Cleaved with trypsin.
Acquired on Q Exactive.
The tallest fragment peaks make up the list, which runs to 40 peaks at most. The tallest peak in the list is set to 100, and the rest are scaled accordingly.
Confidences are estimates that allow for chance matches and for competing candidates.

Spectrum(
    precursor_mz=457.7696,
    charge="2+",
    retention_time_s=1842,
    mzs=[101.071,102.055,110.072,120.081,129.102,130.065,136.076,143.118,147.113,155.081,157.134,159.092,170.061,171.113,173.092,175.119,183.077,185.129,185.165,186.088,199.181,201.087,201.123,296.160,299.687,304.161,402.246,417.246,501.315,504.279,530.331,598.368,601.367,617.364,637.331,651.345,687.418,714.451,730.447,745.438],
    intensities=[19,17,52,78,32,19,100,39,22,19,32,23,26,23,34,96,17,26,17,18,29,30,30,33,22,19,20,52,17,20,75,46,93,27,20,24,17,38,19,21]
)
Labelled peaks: [(175.119, "y1"), (304.161, "y2"), (417.246, "y3"), (530.331, "y4"), (601.367, "y5"), (714.451, "y6"), (201.087, "b2"), (183.077, "b2-H2O"), (296.160, "b3-H2O"), (102.055, "a1"), (173.092, "a2")]
Candidate peptides: {"EALALIER": "99%"}
Modified residues: none
Theoretical neutral mass: 913.5233 Da
Explained intensity: 37%
Bond coverage: 6 of 7
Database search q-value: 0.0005
Stretches of unproven order: E1-A2